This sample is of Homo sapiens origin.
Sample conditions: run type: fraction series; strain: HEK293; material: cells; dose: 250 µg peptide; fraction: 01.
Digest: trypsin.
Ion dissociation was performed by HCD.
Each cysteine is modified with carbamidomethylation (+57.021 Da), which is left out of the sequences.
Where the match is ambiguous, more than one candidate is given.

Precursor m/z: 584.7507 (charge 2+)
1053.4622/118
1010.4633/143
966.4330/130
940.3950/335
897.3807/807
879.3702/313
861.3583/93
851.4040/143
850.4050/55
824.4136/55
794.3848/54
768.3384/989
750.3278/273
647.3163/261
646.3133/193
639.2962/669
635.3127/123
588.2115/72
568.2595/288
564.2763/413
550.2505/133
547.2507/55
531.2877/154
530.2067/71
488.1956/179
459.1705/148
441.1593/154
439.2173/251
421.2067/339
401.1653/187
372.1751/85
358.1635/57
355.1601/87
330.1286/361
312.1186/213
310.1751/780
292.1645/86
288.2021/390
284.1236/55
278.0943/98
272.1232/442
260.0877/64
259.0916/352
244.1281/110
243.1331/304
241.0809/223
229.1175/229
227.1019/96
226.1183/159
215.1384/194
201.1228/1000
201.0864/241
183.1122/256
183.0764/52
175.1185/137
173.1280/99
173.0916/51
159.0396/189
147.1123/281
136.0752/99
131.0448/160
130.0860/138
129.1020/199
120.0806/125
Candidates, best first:
1. (carb)-DLEEAEEYK, probability 99%
Modified residues: carbamylation on the N-terminus
Backbone bonds with an ion: 8 of 8
Observed mass: 1167.487 Da
Peak annotations:
147.1123	y1
310.1751	y2
439.2173	y3
568.2595	y4
639.2962	y5
768.3384	y6
897.3807	y7
1010.4633	y8
159.0396	b1
272.1232	b2
401.1653	b3
530.2067	b4
129.1020	y1-H2O
130.0860	y1-NH3
292.1645	y2-H2O
421.2067	y3-H2O
550.2505	y4-H2O
750.3278	y6-H2O
879.3702	y7-H2O
131.0448	a1
244.1281	a2
173.0916	internal EA-CO
183.0764	internal EA-H2O
201.0864	internal EA
215.1384	internal LE-CO
241.0809	internal EE-H2O
243.1331	internal LE
259.0916	internal EE
312.1186	internal EEA-H2O
330.1286	internal EEA
372.1751	internal LEE
459.1705	internal EEAE
136.0752	immonium Y